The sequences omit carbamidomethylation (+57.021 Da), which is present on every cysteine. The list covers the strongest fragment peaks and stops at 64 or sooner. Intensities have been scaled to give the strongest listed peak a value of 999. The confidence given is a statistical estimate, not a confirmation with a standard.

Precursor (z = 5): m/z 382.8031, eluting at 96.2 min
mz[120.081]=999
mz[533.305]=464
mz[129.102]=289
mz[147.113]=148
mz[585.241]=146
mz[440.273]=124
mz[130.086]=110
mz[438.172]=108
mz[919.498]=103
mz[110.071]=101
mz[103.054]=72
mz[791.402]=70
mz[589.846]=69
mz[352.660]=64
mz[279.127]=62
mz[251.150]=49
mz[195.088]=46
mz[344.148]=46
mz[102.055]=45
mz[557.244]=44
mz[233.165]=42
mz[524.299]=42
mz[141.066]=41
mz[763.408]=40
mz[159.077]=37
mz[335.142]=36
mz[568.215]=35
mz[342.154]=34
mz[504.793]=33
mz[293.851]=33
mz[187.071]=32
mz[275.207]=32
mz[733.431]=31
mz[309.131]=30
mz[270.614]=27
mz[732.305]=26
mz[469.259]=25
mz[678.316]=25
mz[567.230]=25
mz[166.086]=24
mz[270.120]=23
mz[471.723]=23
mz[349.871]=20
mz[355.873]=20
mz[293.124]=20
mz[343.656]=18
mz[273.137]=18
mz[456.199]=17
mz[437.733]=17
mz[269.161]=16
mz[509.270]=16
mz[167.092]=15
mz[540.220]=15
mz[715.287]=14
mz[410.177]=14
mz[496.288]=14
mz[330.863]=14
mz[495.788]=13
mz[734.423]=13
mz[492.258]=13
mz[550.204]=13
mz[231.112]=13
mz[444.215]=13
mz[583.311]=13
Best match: FGHNEFIGETRFSLKK
Match probability: 0.99
Could also be: none
Formula: C88H132N24O24 | Explained intensity: 76% | Bond coverage: 9 of 15 | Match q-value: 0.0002 | From protein: Rabphilin-3A (RPH3A, Q9Y2J0) | Protein positions: 488-503 | Observed mass: 1908.979 Da
Fragment matches:
mz[120.081]=999 <imm. F>
mz[533.305]=464 <y(9)++>
mz[129.102]=289 <y(1)-H2O>
mz[147.113]=148 <y(1)>
mz[585.241]=146 <b(5)>
mz[440.273]=124 <y(7)++>
mz[130.086]=110 <y(1)-NH3>
mz[438.172]=108 <internal GHNE>
mz[919.498]=103 <unknown>
mz[110.071]=101 <imm. H>
mz[103.054]=72 <unknown>
mz[791.402]=70 <unknown>
mz[589.846]=69 <y(10)++>
mz[352.660]=64 <unknown>
mz[279.127]=62 <unknown>
mz[251.150]=49 <unknown>
mz[195.088]=46 <internal GH>
mz[344.148]=46 <unknown>
mz[102.055]=45 <imm. E>
mz[557.244]=44 <a(5)>
mz[233.165]=42 <unknown>
mz[524.299]=42 <y(9)-H2O++>
mz[141.066]=41 <unknown>
mz[763.408]=40 <unknown>
mz[159.077]=37 <internal GE-CO>
mz[335.142]=36 <unknown>
mz[568.215]=35 <b(5)-NH3>
mz[342.154]=34 <b(3)>
mz[504.793]=33 <y(8)++>
mz[293.851]=33 <y(7)+++>
mz[187.071]=32 <internal GE>
mz[275.207]=32 <y(2)>
mz[733.431]=31 <unknown>
mz[309.131]=30 <internal GHN>
mz[270.614]=27 <unknown>
mz[732.305]=26 <b(6)>
mz[469.259]=25 <unknown>
mz[678.316]=25 <unknown>
mz[567.230]=25 <b(5)-H2O>
mz[166.086]=24 <unknown>
mz[270.120]=23 <unknown>
mz[471.723]=23 <unknown>
mz[349.871]=20 <unknown>
mz[355.873]=20 <y(9)+++>
mz[293.124]=20 <b(5)++>
mz[343.656]=18 <unknown>
mz[273.137]=18 <unknown>
mz[456.199]=17 <b(4)>
mz[437.733]=17 <unknown>
mz[269.161]=16 <unknown>
mz[509.270]=16 <unknown>
mz[167.092]=15 <internal GH-CO>
mz[540.220]=15 <unknown>
mz[715.287]=14 <b(6)-NH3>
mz[410.177]=14 <unknown>
mz[496.288]=14 <y(8)-H2O++ M+1>
mz[330.863]=14 <unknown>
mz[495.788]=13 <y(8)-H2O++>
mz[734.423]=13 <unknown>
mz[492.258]=13 <internal TRFS>
mz[550.204]=13 <unknown>
mz[231.112]=13 <unknown>
mz[444.215]=13 <unknown>
mz[583.311]=13 <unknown>

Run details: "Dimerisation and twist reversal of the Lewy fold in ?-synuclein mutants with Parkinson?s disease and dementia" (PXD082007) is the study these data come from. The sample derives from Homo sapiens. Conditions of this sample: material: brain; extract: sarkosyl-insoluble fraction; method: label-free LC-MS/MS, Q Exactive Plus. Proteins were digested with trypsin. How were the ions fragmented? By HCD.